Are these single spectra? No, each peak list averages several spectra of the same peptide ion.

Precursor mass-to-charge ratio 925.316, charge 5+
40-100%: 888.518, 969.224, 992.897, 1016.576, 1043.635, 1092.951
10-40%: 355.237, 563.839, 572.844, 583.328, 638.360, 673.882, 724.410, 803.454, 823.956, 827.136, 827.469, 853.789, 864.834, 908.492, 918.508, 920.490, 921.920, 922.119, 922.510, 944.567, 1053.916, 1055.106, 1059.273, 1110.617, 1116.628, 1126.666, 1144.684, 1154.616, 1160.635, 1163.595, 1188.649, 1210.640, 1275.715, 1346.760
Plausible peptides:
* LTTVRYPIVTMATQAAELALALADNRPLPEITNVFSPTLVRR, probable, 90%
Mods: none | Monoisotopic mass: 4621.5418 Da | Matched intensity: 76% | Protein's organism: Escherichia coli
Marked peaks: y_27(3+) 992.897; y_28(3+) 1016.576; y_30(3+) 1092.951; y_24(3+) 888.518; b_9 1043.635; y_26(3+) 969.224; y_29(3+) 1059.273; y_31(3+) 1116.628; y_22(3+) isotope 827.469; b_10 1144.684; b_8 944.567; y_23(3+) 864.834; b_10(2+) 572.844; b_10-18(2+) 563.839; b_11 1275.715; b_12 1346.760; b_10-18 1126.666; b_15(2+) 823.956; y_22(3+) 827.136; precursor-17(5+) isotope 922.119; y_21(3+) 803.454; y_18(2+) 1055.106; precursor-17(5+) 921.920; b_13(2+) 724.410; b_11(2+) 638.360; b_12(2+) 673.882

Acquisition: The sample analysed here came from Escherichia coli. Fragmentation | HCD.